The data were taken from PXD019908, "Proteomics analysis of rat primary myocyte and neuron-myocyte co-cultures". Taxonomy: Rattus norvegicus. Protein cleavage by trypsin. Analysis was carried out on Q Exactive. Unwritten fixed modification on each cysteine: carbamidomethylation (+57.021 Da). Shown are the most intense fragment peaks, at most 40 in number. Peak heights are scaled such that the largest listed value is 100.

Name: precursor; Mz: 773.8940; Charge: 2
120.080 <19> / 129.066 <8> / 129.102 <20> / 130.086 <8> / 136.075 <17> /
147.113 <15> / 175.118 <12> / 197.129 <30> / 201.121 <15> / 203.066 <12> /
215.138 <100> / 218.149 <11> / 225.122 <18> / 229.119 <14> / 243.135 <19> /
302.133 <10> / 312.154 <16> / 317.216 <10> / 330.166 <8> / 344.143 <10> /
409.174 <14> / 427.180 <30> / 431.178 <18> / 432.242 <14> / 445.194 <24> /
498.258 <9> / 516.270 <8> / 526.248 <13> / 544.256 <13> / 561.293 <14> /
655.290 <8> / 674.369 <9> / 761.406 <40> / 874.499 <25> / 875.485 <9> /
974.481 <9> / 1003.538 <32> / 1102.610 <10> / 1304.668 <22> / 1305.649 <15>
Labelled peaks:
  147.113 y(1)
  218.149 y(2)
  317.216 y(3)
  432.242 y(4)
  561.293 y(5)
  674.369 y(6)
  761.406 y(7)
  874.499 y(8)
  1003.538 y(9)
  1102.610 y(10)
  1304.668 y(12)
  243.135 b(2)
  330.166 b(3)
  445.194 b(4)
  544.256 b(5)
  129.102 y(1)-18
  130.086 y(1)-17
  201.121 y(2)-17
  225.122 b(2)-18
  312.154 b(3)-18
  427.180 b(4)-18
  526.248 b(5)-18
  655.290 b(6)-18
  215.138 a(2)
  516.270 a(5)
  203.066 int. SD
  229.119 int. VE
  302.133 int. SDV
  344.143 int. DVE
  431.178 int. SDVE
Putative peptide: EISDVEISIEDVAK
Conf.: 99%
Bond coverage: 12 of 13
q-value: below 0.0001
Precursor neutral mass: 1545.773 Da
Order taken from the database: E1-I2